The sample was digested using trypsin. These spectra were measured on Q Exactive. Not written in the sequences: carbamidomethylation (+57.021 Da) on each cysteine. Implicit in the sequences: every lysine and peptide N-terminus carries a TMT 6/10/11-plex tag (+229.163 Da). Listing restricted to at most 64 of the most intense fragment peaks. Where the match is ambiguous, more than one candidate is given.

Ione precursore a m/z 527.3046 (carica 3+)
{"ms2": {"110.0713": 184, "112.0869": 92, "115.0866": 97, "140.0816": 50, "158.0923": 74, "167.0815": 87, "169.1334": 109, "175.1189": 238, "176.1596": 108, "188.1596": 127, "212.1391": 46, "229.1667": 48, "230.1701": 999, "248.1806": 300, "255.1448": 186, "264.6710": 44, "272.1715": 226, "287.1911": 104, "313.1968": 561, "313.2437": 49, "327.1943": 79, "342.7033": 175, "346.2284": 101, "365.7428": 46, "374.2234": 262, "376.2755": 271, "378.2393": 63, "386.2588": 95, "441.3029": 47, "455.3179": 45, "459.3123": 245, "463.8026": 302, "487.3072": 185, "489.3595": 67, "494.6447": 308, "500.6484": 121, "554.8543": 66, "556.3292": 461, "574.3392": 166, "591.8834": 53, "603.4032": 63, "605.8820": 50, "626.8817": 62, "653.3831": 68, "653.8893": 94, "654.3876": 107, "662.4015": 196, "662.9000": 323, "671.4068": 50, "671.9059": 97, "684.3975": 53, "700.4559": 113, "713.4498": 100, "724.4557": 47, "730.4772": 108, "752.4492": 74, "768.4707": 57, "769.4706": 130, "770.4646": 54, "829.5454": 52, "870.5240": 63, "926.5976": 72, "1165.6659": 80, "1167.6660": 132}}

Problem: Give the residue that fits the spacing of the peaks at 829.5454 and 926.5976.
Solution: The spacing of 97.0522 matches proline (P), whose residue mass is 97.0528.

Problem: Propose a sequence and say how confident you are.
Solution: GSLS(+79.97)PVTKPR
Estimated confidence: high, 99%

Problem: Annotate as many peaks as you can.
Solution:
112.0869  imm(R-NH3)
158.0923  y1-NH3
175.1189  y1
230.1701  intact tag
255.1448  y2-NH3
272.1715  y2
287.1911  b1
346.2284  a2
365.7428  y4(2+)
374.2234  b2
459.3123  a3
463.8026  y6(2+)
487.3072  b3
494.6447  p-H3PO4(3+)
554.8543  y8-H3PO4(2+)
556.3292  b4-H3PO4
605.8820  b8-H3PO4(2+)
653.3831  b5-H3PO4
713.4498  y4-NH3
730.4772  y4
752.4492  b6-H3PO4
829.5454  y5
926.5976  y6

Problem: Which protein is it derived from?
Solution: Glutamate receptor-interacting protein 1 (GRIP1, Q9Y3R0), residues 844 to 853.